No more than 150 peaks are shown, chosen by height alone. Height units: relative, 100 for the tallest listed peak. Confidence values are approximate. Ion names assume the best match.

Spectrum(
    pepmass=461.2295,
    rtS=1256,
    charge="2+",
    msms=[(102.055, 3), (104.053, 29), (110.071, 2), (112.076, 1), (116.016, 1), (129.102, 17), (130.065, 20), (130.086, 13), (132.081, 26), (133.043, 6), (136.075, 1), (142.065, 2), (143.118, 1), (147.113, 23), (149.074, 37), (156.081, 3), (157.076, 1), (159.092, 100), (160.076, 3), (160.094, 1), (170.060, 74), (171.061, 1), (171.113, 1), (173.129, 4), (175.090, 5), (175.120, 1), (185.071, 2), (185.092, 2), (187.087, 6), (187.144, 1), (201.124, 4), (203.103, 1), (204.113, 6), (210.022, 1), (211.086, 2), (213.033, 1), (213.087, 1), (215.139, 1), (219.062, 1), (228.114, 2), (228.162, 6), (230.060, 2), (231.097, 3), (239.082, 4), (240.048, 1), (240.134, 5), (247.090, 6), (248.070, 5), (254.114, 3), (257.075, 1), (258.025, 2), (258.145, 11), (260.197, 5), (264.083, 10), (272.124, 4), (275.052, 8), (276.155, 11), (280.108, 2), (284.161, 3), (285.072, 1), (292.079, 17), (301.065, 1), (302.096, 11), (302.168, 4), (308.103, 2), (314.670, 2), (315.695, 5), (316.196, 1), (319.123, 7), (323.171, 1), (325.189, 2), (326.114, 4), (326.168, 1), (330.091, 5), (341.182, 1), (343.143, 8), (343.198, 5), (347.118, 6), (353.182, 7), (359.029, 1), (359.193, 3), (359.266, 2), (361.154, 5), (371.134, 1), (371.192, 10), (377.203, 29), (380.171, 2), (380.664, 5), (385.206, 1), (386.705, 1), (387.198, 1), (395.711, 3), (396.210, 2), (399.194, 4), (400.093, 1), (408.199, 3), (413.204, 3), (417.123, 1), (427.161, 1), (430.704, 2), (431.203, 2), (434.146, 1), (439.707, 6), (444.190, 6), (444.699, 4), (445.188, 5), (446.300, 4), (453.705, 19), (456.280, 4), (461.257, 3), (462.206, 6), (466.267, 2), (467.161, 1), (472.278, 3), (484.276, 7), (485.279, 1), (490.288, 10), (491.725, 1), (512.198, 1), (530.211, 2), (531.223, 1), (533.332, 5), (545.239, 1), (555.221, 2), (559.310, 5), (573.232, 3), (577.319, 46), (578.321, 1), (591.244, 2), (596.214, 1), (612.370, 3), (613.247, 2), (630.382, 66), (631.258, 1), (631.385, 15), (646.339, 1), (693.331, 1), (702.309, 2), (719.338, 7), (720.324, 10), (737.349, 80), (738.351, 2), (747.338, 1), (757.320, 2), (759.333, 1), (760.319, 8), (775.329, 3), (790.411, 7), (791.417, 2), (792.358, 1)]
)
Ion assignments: 104.05 (immonium M), 129.10 (y1-H2O), 130.09 (y1-NH3), 133.04 (immonium C(cam)), 147.11 (y1), 215.14 (y4-NH3 2+), 254.11 (internal-PSS-H2O), 260.20 (y2), 264.08 (a2), 272.12 (internal-PSS), 292.08 (b2), 315.70 (y6 2+), 316.20 (y6 2+ isotope), 359.27 (y3), 371.19 (internal-PSSV), 386.71 (y7-H2O 2+), 387.20 (y7-NH3 2+), 395.71 (y7 2+), 396.21 (y7 2+ isotope), 446.30 (y4), 484.28 (internal-PSSVL), 485.28 (internal-PSSVL isotope), 533.33 (y5), 612.37 (y6-H2O), 630.38 (y6), 631.39 (y6 isotope), 790.41 (y7), 791.42 (y7 isotope)
Ranked matches: {"MC[Carbamidomethyl]PSSVLK": "confident, 99%"}
Modified residues: carbamidomethylation on C2
Chemical formula: C38H68N10O12S2
Calculated mass: 920.4460 Da
Mass error: -1.6 ppm
Matched intensity: 25%
Bond coverage: 7 of 7
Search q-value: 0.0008
Protein match: Amine oxidase (LOC100147151, F7CWC8)
Organism: Equus caballus
Likely co-fragmented peptide: WC[Carbamidomethyl]SLTEK, 2+, precursor 462.22. Ions: 276.16 (y2), 347.12 (b2), 377.20 (y3), 490.29 (y4), 577.32 (y5), 737.35 (y6)

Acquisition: The sample derives from Equus caballus. Recorded for this sample: material: seminal plasma. Proteins were subjected to digestion with trypsin. MS/MS on Q Exactive HF, fragmentation by HCD.